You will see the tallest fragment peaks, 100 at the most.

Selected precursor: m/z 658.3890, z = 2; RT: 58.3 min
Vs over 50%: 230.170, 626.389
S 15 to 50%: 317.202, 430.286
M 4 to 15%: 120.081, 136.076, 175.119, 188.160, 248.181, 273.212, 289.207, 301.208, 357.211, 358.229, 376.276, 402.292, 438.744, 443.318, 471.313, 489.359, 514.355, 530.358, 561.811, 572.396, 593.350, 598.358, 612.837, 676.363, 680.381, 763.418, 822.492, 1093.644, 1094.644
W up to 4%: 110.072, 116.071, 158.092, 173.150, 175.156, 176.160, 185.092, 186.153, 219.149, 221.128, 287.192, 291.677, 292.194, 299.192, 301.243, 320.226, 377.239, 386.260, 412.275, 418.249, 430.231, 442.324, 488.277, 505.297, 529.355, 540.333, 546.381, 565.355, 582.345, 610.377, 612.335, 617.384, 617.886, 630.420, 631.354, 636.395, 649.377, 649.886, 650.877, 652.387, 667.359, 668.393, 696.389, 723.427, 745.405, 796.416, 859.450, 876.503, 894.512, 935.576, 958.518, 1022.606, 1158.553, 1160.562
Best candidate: (+229.16)-SLYSM(+15.99)IK(+229.16)
Probability correct: 99%
Other candidates: none close
Modified residues: a TMT 6/10/11-plex tag on the N-terminus, oxidation on M5 and a TMT 6/10/11-plex tag on K7 | Molecular formula: C54[13C]8H104N10[15N]2O16S | Error: +0.9 ppm | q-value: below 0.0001 | Precursor neutral mass: 1314.763 Da
Interpreted peaks:
- 626.39: prec-CH4SO^2+
- 230.17: intact tag
- 317.20: b1
- 430.29: b2
- 376.28: y1
- 822.49: y5-CH4SO
- 593.35: b3
- 402.29: a2
- 680.38: b4
- 289.21: a1
- 136.08: immonium Y
- 763.42: b5-CH4SO
- 489.36: y2
- 572.40: y3-CH4SO
- 652.39: a4
- 565.36: a3
- 935.58: y6-CH4SO
- 876.50: b6-CH4SO
- 723.43: y4
- 412.28: b2-H2O
- 649.38: prec-H2O^2+
- 636.40: y3

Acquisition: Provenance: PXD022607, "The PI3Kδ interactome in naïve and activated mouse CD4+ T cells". This sample is of Mus musculus origin. The sample: material: CD4+ T cell blasts; extract: streptavidin affinity purification; mixed: p110δ-AviTag vs control pull-down, unstimulated vs TCR-stimulated. Proteolysis was carried out with trypsin. The peptide ions were fragmented by HCD; the mass spectrometer was Q Exactive Plus.